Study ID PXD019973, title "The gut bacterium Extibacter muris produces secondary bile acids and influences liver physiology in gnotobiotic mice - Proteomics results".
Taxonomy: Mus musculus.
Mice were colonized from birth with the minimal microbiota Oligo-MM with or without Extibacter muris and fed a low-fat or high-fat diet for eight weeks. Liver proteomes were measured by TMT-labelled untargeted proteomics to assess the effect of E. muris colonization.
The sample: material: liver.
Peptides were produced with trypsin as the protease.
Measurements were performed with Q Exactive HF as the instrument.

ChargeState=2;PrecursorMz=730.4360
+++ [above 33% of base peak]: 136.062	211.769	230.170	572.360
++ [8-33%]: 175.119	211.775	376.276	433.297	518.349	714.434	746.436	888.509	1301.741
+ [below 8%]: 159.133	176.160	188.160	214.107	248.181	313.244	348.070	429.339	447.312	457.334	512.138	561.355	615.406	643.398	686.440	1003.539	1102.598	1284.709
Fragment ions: 230.170 -> cleaved tag, 376.276 -> y1, 429.339 -> a2, 433.297 -> y2, 457.334 -> b2, 561.355 -> y3, 572.360 -> b3, 615.406 -> a4, 643.398 -> b4, 686.440 -> a5, 714.434 -> b5, 746.436 -> y5, 888.509 -> y7, 1003.539 -> y8, 1102.598 -> y9
Top hit: K[TMT6plex]VDAAANQGK[TMT6plex], probability 80%; or [TMT6plex]-KVDAAANQGK[TMT6plex], probability 20%
Localization is not certain.
From protein: Ribosome-binding protein 1 (Rrbp1, Q99PL5)
Protein's organism: Mus musculus
Precursor neutral mass: 1458.857 Da